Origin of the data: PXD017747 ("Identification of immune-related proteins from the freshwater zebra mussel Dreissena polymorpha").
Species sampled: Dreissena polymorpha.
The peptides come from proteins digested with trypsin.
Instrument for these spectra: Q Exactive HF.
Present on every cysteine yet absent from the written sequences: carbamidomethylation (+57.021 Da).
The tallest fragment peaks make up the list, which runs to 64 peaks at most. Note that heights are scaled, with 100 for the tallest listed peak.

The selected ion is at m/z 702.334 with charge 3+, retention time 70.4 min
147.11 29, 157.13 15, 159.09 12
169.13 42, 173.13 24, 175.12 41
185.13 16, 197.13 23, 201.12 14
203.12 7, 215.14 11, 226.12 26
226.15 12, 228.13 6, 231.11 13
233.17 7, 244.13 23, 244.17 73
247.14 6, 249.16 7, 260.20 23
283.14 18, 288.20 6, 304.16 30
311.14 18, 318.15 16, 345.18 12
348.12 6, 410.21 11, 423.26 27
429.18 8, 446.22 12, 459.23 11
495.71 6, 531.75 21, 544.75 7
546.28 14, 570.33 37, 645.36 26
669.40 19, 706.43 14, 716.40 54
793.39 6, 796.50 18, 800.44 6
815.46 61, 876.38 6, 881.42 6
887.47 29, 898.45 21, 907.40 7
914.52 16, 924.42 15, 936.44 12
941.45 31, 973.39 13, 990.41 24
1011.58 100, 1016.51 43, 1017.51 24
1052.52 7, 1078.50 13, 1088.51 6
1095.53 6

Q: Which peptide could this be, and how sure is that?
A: DKTTSDNNNVESMVFYLK
Probability correct: 99%
Other candidates: none close

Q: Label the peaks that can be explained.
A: y1 (147.11), b2-H2O (226.12), b2 (244.13), y2 (260.20), internal SMV (318.15), b3 (345.18), internal ESM (348.12), internal VFY (410.21), y3 (423.26), b4 (446.22), b9++ (495.71), y4 (570.33), y5 (669.40), y6 (800.44), b8 (876.38), y7 (887.47), b9-NH3 (973.39), b9 (990.41), y8 (1016.51)